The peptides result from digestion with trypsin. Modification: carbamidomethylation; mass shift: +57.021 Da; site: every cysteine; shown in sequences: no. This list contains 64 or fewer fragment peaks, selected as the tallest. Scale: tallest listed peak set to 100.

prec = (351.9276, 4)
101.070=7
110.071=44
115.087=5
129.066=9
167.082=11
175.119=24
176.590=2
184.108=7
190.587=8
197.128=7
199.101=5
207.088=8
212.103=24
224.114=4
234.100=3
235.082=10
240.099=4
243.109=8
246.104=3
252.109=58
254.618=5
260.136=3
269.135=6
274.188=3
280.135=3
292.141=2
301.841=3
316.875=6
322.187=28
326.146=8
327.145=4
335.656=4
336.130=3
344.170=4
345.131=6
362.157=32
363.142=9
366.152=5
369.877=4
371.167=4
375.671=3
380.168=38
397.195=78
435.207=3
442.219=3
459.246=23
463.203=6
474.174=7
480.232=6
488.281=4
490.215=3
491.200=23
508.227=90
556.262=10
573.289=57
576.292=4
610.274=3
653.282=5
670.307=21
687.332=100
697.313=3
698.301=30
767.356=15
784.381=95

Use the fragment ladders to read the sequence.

Given a precursor m/z of 351.9276 and a charge of 4+, the neutral mass equals 1403.681 Da.

y ladder, starting at 19.018 for water plus a proton, read from the C-terminus:
y1 175.119: +156.101 = R
y2 322.187: +147.068 = F
y3 459.246: +137.059 = H
y4 573.289: +114.043 = N
y5 687.332: +114.043 = N
y6 784.381: +97.049 = P
Interval from the last y ion to the full peptide (MH+): 620.31 = a gap that this step does not resolve

Starting from a proton (1.007), the b series reads from the N-terminus:
b2 252.109: +251.102 = perhaps H + N (order unknown)
b3 380.168: +128.059 = Q
b4 508.227: +128.059 = Q

The complement of y 784.381 lies 113.09 from b 508.227: L/I

Putting the steps together: <gap 251.102>QQLPNNHFR. This is not a full sequence. Any L could be I.

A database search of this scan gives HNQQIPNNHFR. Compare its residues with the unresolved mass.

251.102: HN, 251.102 by calculation
The peptide's calculated mass is 1403.681 Da.

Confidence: 0.99
Ions assigned: {"175.119": "y1+", "322.187": "y2+", "459.246": "y3+", "573.289": "y4+", "687.332": "y5+", "344.170": "y5++", "784.381": "y6+", "252.109": "b2+", "380.168": "b3+", "190.587": "b3++", "508.227": "b4+", "254.618": "b4++", "442.219": "y3-NH3+", "556.262": "y4-NH3+", "670.307": "y5-NH3+", "335.656": "y5-NH3++", "767.356": "y6-NH3+", "234.100": "b2-H2O+", "235.082": "b2-NH3+", "362.157": "b3-H2O+", "363.142": "b3-NH3+", "490.215": "b4-H2O+", "491.200": "b4-NH3+", "246.104": "b4-NH3++", "224.114": "a2+", "480.232": "a4+", "184.108": "internal-PN-CO", "212.103": "internal-PN", "243.109": "internal-NQ", "326.146": "internal-PNN", "366.152": "internal-NNH", "371.167": "internal-NQQ", "463.203": "internal-PNNH", "610.274": "internal-PNNHF", "101.070": "imm(Q)", "110.071": "imm(H)"}